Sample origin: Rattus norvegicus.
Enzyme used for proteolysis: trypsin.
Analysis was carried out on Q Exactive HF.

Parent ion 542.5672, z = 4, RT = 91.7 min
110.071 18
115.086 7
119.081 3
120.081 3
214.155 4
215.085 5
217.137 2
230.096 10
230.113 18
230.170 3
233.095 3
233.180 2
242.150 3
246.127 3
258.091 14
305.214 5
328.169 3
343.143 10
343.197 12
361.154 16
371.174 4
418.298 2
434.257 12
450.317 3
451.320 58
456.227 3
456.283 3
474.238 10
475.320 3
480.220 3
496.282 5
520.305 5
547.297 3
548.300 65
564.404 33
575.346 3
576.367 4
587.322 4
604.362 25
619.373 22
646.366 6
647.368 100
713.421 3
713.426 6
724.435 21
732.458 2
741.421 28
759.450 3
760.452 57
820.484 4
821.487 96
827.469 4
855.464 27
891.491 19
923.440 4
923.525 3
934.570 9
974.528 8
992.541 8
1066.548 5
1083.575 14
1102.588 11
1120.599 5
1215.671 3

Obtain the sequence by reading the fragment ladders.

The precursor is at m/z 542.5672, its charge is 4+, and its neutral mass is 2166.240 Da.

y ladder from the C-terminus, baseline water + proton = 19.018:
y1 451.320: +432.302 = K(+304.21)
y2 564.404: +113.084 = L/I
y3 724.435: +160.031 = C(+57.02)
y4 821.487: +97.052 = P
y5 934.570: +113.083 = L/I
Intact peptide (MH+) less the final y ion: 1232.68 = a gap, not read here

b-ion series, N-terminus onward, starting at 1.007 (a proton):
b1 434.257: +433.250 = E with the terminal +304.21
b2 548.300: +114.043 = N
b3 647.368: +99.068 = V
b4 760.452: +113.084 = L/I
b5 891.491: +131.039 = M
b6 992.541: +101.050 = T
b7 1120.599: +128.058 = Q

From b 1120.599, y 934.570 and the neutral mass: 113.09 = L/I

The matched peptide is [TMTpro]-ENVIMTQILPC[Carbamidomethyl]IK[TMTpro], calculated mass 2166.240 Da. The mass differences alone cannot distinguish L from I.

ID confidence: 99%
Fragment matches:
mz,ion
214.155,QI-CO internal
215.085,MT-H2O internal
230.096,PC[Carbamidomethyl]-CO internal
230.113,TQ internal
233.095,MT internal
242.150,QI internal
258.091,PC[Carbamidomethyl] internal
305.214,whole tag
343.143,MTQ-H2O internal
343.197,TQI internal
361.154,MTQ internal
371.174,LPC[Carbamidomethyl] internal
434.257,b1
451.320,y1
456.283,TQIL internal
474.238,IMTQ internal
520.305,a2
548.300,b2
564.404,y2
619.373,a3
647.368,b3
724.435,y3
732.458,a4
760.452,b4
821.487,y4
891.491,b5
934.570,y5
974.528,b6-H2O
992.541,b6
1102.588,b7-H2O
1120.599,b7
1215.671,b8-H2O